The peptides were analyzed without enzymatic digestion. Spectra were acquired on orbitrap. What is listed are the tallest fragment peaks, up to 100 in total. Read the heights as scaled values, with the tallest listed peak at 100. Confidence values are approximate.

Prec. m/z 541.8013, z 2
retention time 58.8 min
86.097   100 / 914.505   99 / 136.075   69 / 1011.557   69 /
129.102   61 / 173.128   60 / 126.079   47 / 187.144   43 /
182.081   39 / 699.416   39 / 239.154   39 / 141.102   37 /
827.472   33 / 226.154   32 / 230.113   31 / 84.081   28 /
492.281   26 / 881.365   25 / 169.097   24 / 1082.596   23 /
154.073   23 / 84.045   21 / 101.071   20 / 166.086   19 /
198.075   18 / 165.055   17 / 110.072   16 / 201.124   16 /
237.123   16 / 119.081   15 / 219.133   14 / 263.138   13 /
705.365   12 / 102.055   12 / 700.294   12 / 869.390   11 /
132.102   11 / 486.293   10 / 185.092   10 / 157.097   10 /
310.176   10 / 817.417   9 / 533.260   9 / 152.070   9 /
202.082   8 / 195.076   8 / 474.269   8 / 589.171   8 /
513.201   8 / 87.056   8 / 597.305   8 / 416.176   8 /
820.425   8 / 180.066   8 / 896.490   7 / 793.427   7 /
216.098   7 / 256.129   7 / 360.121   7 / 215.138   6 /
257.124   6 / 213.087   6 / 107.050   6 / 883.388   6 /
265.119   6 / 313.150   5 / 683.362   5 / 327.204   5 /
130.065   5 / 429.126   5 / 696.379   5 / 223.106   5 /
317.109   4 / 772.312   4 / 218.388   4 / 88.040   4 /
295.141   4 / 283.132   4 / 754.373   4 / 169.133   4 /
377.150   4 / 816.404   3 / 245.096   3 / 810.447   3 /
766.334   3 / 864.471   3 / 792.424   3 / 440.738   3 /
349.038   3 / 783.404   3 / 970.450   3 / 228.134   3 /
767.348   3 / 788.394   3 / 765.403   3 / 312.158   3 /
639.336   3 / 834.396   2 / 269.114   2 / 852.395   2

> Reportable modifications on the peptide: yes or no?
None.

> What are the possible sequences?
APSQGRPGLSL (confident)

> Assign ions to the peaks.
84.045 → imm. Q-NH3
86.097 → imm. L/I
101.071 → imm. Q
132.102 → y1
141.102 → a2
169.097 → b2
201.124 → y2-H2O
219.133 → y2
228.134 → a3
256.129 → b3
295.141 → int PSQ-H2O
313.150 → int PSQ
486.293 → y5
597.305 → b6
699.416 → y7
810.447 → y8-NH3
827.472 → y8
864.471 → b9
896.490 → y9-H2O
914.505 → y9
1011.557 → y10
1082.596 → precursor

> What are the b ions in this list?
b2, b3, b6 and b9.